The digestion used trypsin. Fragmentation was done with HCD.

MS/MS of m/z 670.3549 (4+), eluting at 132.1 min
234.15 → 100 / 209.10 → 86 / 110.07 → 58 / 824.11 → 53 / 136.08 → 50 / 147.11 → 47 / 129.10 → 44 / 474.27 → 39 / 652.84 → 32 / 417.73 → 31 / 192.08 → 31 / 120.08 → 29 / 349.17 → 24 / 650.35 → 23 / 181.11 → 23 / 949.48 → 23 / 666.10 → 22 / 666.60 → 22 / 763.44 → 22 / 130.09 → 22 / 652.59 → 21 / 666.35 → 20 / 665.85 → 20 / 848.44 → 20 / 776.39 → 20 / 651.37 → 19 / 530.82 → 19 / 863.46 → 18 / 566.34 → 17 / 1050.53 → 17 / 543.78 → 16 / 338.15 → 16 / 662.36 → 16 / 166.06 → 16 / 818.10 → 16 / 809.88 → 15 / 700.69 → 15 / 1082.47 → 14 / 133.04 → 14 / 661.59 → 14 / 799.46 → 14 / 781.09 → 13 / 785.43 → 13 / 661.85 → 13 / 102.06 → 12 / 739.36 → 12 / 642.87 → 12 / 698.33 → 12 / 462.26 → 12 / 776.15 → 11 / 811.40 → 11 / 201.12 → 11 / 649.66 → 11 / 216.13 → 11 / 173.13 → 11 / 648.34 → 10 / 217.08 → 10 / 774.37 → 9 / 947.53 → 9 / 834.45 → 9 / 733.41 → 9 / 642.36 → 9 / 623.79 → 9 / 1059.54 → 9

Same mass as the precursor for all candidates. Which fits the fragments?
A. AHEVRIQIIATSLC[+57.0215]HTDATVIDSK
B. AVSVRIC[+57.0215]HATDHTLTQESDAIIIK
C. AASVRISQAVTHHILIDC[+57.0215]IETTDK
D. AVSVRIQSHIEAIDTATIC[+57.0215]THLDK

Pick A, AHEVRIQIIATSLC[+57.0215]HTDATVIDSK.

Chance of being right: 0.99
Peaks accounted for:
- 147.11: y(1) +K
- 234.15: y(2) +S
- 349.17: y(3) +D
- 462.26: y(4) +I
- 733.41: y(7) +ATV
- 848.44: y(8) +D
- 949.48: y(9) +T
- 543.78: y(10)^2 +H
- 623.79: y(11)^2 +C[+57.0215]
- 774.37: y(14)^2 +TSL
- 809.88: y(15)^2 +A
- 781.09: y(21)^3
- 824.11: y(22)^3 +E
- 652.59: y(23)^4 +H
- 209.10: b(2) +AH
- 338.15: b(3) +E
- 834.45: b(7)
- 417.73: b(7)^2
- 947.53: b(8) +I
- 474.27: b(8)^2
- 530.82: b(9)^2 +I
- 566.34: b(10)^2 +A
- 1059.54: b(19)^2
- 129.10: y(1)-18
- 130.09: y(1)-17
- 216.13: y(2)-18
- 651.37: b(12)-18^2
- 1050.53: b(19)-18^2
- 181.11: a(2)
- 665.85: prec-18^4
- 666.10: prec-17^4
- 173.13: internal SL-28
- 201.12: internal SL
- 217.08: internal TD
- 102.06: imm. E
- 110.07: imm. H
- 133.04: imm. C(cam)
- 652.84: y(23)^4 isotope
- 666.35: prec-17^4 isotope
- 666.60: prec-17^4 2nd isotope